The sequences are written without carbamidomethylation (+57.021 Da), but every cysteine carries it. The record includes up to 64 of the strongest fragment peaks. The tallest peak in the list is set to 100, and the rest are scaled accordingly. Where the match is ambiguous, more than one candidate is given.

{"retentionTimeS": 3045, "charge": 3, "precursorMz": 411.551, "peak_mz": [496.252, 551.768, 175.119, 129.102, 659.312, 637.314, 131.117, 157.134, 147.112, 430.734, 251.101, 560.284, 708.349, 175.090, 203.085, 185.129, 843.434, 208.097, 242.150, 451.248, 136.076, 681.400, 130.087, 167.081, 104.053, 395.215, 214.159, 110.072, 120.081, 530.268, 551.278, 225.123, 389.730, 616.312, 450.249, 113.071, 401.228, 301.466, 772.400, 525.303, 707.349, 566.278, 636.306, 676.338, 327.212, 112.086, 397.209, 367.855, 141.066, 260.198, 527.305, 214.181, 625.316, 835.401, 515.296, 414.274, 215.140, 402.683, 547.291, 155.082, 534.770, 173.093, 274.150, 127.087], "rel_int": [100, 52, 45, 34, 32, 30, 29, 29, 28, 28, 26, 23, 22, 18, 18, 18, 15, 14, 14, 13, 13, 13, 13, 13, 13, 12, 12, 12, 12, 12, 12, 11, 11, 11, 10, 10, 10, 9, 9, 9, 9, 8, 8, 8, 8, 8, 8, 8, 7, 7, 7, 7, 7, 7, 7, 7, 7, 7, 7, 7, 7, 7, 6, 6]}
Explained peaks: y1 = 175.119; y4 = 547.291; y4++ = 274.150; y5 = 676.338; y6++ = 395.215; y7++ = 430.734; y8++ = 496.252; y9++ = 560.284; b2 = 242.150; y3-NH3 = 401.228; y4-NH3 = 530.268; y5-NH3 = 659.312; y6-NH3 = 772.400; y7-NH3 = 843.434; y9-H2O++ = 551.278; y9-NH3++ = 551.768; b2-NH3 = 225.123; internal AI-CO = 157.134; internal MA-CO = 175.090; internal AI = 185.129; internal MA = 203.085; imm(M) = 104.053; imm(R-NH3) = 112.086
Top hit: LQMAIEESRR
How sure: low, 50%
Runners-up: LQMALEESRR - low, 50%
Measured neutral mass: 1231.631 Da

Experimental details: The sample was obtained from Sus scrofa domesticus. Protease used: trypsin. Mass spectrometer Q Exactive HF, fragmentation HCD.